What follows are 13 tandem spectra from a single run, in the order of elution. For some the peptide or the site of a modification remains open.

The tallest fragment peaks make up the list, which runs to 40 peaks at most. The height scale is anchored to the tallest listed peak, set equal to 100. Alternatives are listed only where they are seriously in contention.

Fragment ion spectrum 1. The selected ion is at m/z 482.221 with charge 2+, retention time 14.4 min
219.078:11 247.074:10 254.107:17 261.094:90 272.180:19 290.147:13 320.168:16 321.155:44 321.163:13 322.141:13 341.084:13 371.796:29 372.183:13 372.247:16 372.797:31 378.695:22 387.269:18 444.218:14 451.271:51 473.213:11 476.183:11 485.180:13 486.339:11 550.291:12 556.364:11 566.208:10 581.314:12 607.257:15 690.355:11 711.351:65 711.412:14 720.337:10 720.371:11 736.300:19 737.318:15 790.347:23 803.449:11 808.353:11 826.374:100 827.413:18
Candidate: HDMEIYR
Posterior probability: 0.90
Runners-up: none found
Bond coverage: 3 of 6
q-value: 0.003
Protein match: Transketolase (tktb, A0A8C9ZAL0)
Residues: 219-225
Annotated peaks:
mz,ion
321.155,y_2-NH3
451.271,y_3
473.213,p-H2O++
711.351,y_5
808.353,y_6-H2O
826.374,y_6

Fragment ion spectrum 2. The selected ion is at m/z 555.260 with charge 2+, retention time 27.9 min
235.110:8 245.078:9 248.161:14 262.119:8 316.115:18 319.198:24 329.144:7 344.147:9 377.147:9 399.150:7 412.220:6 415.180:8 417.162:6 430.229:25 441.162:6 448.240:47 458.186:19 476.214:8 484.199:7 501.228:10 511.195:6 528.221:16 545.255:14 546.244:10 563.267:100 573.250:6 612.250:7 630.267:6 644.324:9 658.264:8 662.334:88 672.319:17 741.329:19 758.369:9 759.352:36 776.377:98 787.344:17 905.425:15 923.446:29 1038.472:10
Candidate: ADFNVDEATK
Posterior probability: 0.99
Runners-up: none found
Bond coverage: 8 of 9
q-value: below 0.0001
Protein match: Serpin family A member 4 (LOC116046957, A0A8C9YKM6)
Residues: 220-229
Annotated peaks:
mz,ion
245.078,internal-DE
248.161,y_2
262.119,internal-FN
316.115,internal-DEA
319.198,y_3
329.144,internal-NVD
344.147,internal-VDE
377.147,internal-DFN
415.180,internal-VDEA
417.162,internal-DEAT
430.229,y_4-H2O
448.240,y_4
458.186,internal-NVDE
476.214,internal-DFNV
545.255,y_5-H2O
563.267,y_5
644.324,y_6-H2O
662.334,y_6
758.369,y_7-H2O
759.352,y_7-NH3
776.377,y_7
923.446,y_8
1038.472,y_9

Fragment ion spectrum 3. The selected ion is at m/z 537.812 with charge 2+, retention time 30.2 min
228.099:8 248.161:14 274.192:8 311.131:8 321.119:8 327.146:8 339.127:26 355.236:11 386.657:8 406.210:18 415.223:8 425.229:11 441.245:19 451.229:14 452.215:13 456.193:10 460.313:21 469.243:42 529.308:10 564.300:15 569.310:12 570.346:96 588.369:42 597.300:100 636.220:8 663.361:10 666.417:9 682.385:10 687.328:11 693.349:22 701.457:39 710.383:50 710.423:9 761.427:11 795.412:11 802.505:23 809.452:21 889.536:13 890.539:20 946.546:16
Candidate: QGSTLQLVTK
Posterior probability: 0.99
Runners-up: none found
Bond coverage: 6 of 9
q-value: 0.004
Protein match: Basement membrane-specific heparan sulfate proteoglycan core protein-like (LOC116042808, A0A8C9YEX3)
Residues: 150-159
Annotated peaks:
mz,ion
248.161,y_2
355.236,internal-LQL
460.313,y_4
469.243,b_5-H2O
588.369,y_5
597.300,b_6-H2O
701.457,y_6
710.383,b_7-H2O
802.505,y_7
809.452,b_8-H2O
889.536,y_8

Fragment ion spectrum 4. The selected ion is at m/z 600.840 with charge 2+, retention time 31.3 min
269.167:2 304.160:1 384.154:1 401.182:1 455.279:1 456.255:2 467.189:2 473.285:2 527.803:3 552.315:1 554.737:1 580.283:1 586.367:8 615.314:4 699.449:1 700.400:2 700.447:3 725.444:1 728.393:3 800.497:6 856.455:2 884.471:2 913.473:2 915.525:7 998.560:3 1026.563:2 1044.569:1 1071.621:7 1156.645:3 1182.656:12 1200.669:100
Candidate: ERDTIIQGLR
Posterior probability: 0.99
Runners-up: none found
Bond coverage: 9 of 9
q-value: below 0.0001
Protein match: Metalloendopeptidase (LOC116045230, A0A8D0ASB3)
Residues: 108-117
Annotated peaks:
mz,ion
384.154,b_3-NH3
401.182,b_3
456.255,y_4-NH3
473.285,y_4
527.803,y_9-NH3++
586.367,y_5
615.314,b_5
699.449,y_6
700.400,a_6
728.393,b_6
800.497,y_7
856.455,b_7
913.473,b_8
915.525,y_8
998.560,a_9
1026.563,b_9
1071.621,y_9
1200.669,p

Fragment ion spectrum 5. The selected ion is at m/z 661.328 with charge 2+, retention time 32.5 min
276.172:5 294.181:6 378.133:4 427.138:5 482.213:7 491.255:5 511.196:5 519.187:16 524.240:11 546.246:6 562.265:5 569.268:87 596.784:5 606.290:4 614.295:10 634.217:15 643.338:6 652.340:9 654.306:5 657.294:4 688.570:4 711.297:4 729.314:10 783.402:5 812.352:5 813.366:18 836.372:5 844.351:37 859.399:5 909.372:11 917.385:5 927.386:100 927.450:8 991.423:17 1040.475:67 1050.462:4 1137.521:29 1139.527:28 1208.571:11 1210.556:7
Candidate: LAPIDC[Carbamidomethyl]KDDFK
Posterior probability: 0.99
Runners-up: none found
Bond coverage: 8 of 10
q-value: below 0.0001
Protein match: Complement component 6, duplicate 2 (LOC116034818, A0A8D0DE00)
Residues: 222-232
Annotated peaks:
mz,ion
276.172,y_2-H2O
294.181,y_2
378.133,internal-DDF
519.187,internal-DC[Carbamidomethyl]KD
524.240,y_4
569.268,y_9++
614.295,internal-PIDC[Carbamidomethyl]K
652.340,y_5
812.352,y_6
909.372,y_7-H2O
927.386,y_7
1040.475,y_8
1137.521,y_9
1208.571,y_10

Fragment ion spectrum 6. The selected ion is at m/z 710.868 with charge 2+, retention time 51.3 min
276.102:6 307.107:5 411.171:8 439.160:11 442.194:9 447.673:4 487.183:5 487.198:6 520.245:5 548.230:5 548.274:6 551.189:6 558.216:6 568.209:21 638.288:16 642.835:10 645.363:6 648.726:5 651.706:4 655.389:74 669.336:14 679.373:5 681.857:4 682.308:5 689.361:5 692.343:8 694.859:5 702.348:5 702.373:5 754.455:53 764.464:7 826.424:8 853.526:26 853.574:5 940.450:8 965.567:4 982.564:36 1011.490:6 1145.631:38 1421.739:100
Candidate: M[Oxidation]QYEVVGPAALAR
Posterior probability: 0.90
Runners-up: none found
Bond coverage: 5 of 12
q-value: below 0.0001
Protein match: Hemoglobin beta embryonic-1.1 (LOC116059737, A0A8C9WXL1)
Residues: 63-75
Annotated peaks:
mz,ion
276.102,b_2
411.171,a_3
439.160,b_3
551.189,b_4-NH3
568.209,b_4
655.389,y_7
702.348,p-NH3++
754.455,y_8
853.526,y_9
982.564,y_10
1145.631,y_11

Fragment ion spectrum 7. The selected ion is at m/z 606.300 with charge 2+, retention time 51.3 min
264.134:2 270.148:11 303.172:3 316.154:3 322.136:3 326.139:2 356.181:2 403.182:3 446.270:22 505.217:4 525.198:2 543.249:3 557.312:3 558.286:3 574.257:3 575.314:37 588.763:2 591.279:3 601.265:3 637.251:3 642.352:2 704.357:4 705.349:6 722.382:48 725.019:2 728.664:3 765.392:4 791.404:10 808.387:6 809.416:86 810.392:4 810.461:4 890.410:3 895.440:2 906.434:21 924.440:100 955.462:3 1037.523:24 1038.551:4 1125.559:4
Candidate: SSLDSFEGTLR
Posterior probability: 0.99
Runners-up: none found
Bond coverage: 6 of 10
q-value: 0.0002
Protein match: Matrix metallopeptidase 30 (mmp30, A0A8C9YZN0)
Residues: 57-67
Annotated peaks:
mz,ion
270.148,b_3-H2O
403.182,b_4
446.270,y_4
558.286,y_5-NH3
575.314,y_5
705.349,y_6-NH3
722.382,y_6
791.404,y_7-H2O
809.416,y_7
906.434,y_8-H2O
924.440,y_8
1037.523,y_9

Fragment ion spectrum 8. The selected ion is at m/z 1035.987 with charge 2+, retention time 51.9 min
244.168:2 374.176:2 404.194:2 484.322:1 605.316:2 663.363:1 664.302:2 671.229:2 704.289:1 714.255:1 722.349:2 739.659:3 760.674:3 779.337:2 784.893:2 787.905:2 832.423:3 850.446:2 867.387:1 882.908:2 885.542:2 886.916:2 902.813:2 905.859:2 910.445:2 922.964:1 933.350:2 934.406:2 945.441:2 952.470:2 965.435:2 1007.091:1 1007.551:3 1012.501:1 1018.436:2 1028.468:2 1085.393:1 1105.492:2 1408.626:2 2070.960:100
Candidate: GQIHQVWYDDPQSIC[Carbamidomethyl]PK
Posterior probability: 0.90
Runners-up: none found
Bond coverage: 5 of 16
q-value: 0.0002
Protein match: Di-N-acetylchitobiase (ctbs, A0A8D0DE92)
Residues: 301-317
Annotated peaks:
mz,ion
244.168,y_2
404.194,y_3
663.363,b_6
832.423,b_7-NH3
886.916,y_14++
1012.501,b_8
1408.626,y_11

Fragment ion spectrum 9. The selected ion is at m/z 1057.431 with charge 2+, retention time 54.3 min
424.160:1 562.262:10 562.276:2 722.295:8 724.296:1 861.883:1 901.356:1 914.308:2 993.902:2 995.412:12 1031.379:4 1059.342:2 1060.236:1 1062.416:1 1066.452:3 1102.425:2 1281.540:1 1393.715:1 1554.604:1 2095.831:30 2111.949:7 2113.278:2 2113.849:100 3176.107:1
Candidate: QWGC[Carbamidomethyl]TNSDVASWC[Carbamidomethyl]PASC[Carbamidomethyl]K
Posterior probability: 0.60
Runners-up: none found
Annotated peaks:
mz,ion
562.262,y_5
722.295,y_6
995.412,y_8
1031.379,b_9-NH3
1066.452,y_9
1102.425,b_10-NH3
2113.849,p

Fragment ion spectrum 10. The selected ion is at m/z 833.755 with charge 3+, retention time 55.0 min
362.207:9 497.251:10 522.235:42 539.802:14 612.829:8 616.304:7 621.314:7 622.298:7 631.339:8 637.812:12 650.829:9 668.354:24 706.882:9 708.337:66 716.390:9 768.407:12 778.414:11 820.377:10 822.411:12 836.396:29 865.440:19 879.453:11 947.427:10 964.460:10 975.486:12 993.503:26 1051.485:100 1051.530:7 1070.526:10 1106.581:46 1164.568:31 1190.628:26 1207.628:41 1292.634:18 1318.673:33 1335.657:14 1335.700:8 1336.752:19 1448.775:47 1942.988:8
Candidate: KTGVTSGFSQITQISQQSVC[Carbamidomethyl]QSK
Posterior probability: 0.99
Runners-up: none found
Bond coverage: 14 of 22
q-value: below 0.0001
Annotated peaks:
mz,ion
362.207,y_3
497.251,b_10++
522.235,y_4
621.314,y_5
631.339,b_7
637.812,y_11-H2O++
668.354,b_13++
708.337,y_6
716.390,b_14-NH3++
768.407,b_15++
778.414,b_8
836.396,y_7
865.440,b_9
947.427,y_8-NH3
964.460,y_8
975.486,b_10-H2O
993.503,b_10
1051.485,y_9
1106.581,b_11
1164.568,y_10
1190.628,b_12-NH3
1207.628,b_12
1292.634,y_11
1318.673,b_13-NH3
1335.700,b_13
1448.775,b_14

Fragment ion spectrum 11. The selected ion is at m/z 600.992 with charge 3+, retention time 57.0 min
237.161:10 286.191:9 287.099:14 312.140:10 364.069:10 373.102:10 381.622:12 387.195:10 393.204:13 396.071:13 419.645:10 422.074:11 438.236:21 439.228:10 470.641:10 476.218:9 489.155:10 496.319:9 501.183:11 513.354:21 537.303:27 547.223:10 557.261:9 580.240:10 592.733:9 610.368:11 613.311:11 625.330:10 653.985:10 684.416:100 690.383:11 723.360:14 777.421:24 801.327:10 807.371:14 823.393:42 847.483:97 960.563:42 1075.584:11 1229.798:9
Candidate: QLVDVGNDIYGNPIKR
Posterior probability: 0.90
Runners-up: none found
Bond coverage: 5 of 15
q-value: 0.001
Protein match: Metalloproteinase inhibitor 2 (timp2b, A0A8C9YUZ4)
Residues: 53-68
Annotated peaks:
mz,ion
286.191,y_2-NH3
287.099,internal-GND
438.236,b_4-H2O
496.319,y_4-NH3
513.354,y_4
537.303,b_5-H2O
610.368,y_5-NH3
684.416,y_6
823.393,b_8-H2O
847.483,y_7
960.563,y_8
1075.584,y_9

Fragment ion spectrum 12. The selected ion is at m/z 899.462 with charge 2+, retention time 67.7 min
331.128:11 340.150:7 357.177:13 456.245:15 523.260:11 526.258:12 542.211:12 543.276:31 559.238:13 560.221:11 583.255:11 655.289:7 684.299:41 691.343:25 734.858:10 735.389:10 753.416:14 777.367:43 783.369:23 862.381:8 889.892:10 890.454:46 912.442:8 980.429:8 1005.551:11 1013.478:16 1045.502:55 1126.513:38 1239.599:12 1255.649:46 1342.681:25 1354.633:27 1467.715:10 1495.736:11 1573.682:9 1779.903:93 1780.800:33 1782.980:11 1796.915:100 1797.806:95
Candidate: QVEVSPLPEALSNC[Carbamidomethyl]VR
Posterior probability: 0.90
Runners-up: none found
Bond coverage: 4 of 15
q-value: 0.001
Protein match: Ectonucleotide pyrophosphatase/phosphodiesterase 2 (enpp2, A0A8D0CTZ1)
Residues: 623-638
Annotated peaks:
mz,ion
340.150,b_3-NH3
357.177,b_3
456.245,b_4
523.260,y_9++
543.276,b_5
753.416,b_7
890.454,p-H2O++
1045.502,y_9
1255.649,y_11
1342.681,y_12
Apparently also in the isolation window: SNELDLNTQVTC[Carbamidomethyl]EFK, charge 2, m/z 899.42; its peaks: b_3 331.128, b_5 559.238, y_4 583.255, y_5 684.299, y_6 783.369, y_10 1239.599, y_11 1354.633, y_12 1467.715

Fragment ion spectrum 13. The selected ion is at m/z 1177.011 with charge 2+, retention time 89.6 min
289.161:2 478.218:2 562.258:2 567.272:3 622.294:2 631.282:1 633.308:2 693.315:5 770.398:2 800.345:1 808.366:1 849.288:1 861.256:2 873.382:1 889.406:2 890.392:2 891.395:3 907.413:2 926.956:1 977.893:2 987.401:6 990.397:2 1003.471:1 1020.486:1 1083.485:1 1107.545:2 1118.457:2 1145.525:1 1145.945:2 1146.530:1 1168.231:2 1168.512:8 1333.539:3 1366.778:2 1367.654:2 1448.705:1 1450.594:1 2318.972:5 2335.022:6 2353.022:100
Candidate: TSYNLNDVLSQMGM[Oxidation]TDMFGGR
Posterior probability: 0.85
Runners-up: TSYNLNDVLSQMGMTDM[Oxidation]FGGR, 0.05
Bond coverage: 8 of 20
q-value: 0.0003
Annotated peaks under the best match:
mz,ion
289.161,y_3
562.258,b_5-NH3
567.272,y_5
693.315,b_6
889.406,b_8-H2O
890.392,b_8-NH3
907.413,b_8
987.401,y_9
1003.471,b_9-NH3
1020.486,b_9
1107.545,b_10
1118.457,y_10
1168.512,p-NH3++
1333.539,y_12
2353.022,p

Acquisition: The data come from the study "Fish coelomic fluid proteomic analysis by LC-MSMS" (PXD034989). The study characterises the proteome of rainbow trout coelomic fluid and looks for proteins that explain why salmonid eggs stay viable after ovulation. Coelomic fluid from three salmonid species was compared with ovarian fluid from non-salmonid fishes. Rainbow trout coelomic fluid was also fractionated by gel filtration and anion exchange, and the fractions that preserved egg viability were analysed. Enzyme: trypsin. The data come from timsTOF Pro.